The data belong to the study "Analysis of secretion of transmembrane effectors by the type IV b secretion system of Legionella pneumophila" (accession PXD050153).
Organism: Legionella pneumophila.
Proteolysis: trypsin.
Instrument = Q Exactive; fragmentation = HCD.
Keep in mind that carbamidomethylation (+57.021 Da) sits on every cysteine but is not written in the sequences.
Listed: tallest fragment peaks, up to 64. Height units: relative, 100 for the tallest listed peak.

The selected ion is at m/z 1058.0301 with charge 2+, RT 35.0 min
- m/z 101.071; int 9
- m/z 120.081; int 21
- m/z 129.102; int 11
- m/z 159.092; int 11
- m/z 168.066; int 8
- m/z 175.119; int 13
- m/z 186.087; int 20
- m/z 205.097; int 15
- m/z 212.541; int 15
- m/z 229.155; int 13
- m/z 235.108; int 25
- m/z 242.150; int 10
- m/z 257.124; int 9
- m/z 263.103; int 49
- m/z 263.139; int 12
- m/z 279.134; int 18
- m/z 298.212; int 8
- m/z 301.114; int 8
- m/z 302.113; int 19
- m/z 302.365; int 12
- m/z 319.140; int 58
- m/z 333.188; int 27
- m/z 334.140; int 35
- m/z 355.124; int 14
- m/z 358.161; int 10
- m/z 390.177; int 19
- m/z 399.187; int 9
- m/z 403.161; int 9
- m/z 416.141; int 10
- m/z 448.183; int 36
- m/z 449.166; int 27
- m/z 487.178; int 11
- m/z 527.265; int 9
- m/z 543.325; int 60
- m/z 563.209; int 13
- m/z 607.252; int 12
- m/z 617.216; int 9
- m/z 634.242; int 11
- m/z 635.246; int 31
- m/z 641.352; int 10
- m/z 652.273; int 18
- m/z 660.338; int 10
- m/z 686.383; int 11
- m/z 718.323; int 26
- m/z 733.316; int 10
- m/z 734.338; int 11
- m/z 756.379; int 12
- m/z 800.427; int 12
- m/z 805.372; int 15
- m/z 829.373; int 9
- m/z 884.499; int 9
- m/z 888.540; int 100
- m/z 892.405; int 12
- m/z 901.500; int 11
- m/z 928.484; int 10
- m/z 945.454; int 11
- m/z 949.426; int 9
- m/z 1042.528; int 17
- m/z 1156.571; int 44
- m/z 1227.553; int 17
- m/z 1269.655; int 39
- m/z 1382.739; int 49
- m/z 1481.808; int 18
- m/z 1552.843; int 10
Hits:
1) FDDNAAVLLNNQNE(me)PIGTR - 90%
Calculated mass: 2114.0392 Da | Precursor mass error: +3.0 ppm | Bonds covered: 13 of 18 | Species: Legionella pneumophila
Annotated peaks: 175.119 is y1 | 333.188 is y3 | 543.325 is y5 | 686.383 is y6 | 800.427 is y7 | 928.484 is y8 | 1042.528 is y9 | 1156.571 is y10 | 1269.655 is y11 | 1382.739 is y12 | 1481.808 is y13 | 1552.843 is y14 | 263.103 is b2 | 563.209 is b5 | 634.242 is b6 | 733.316 is b7 | 617.216 is b6-17 | 829.373 is b8-17 | 235.108 is a2 | 242.150 is internal AAV | 257.124 is internal NAA | 301.114 is internal DNA | 416.141 is internal DDNA | 101.071 is Imm-Q | 120.081 is Imm-F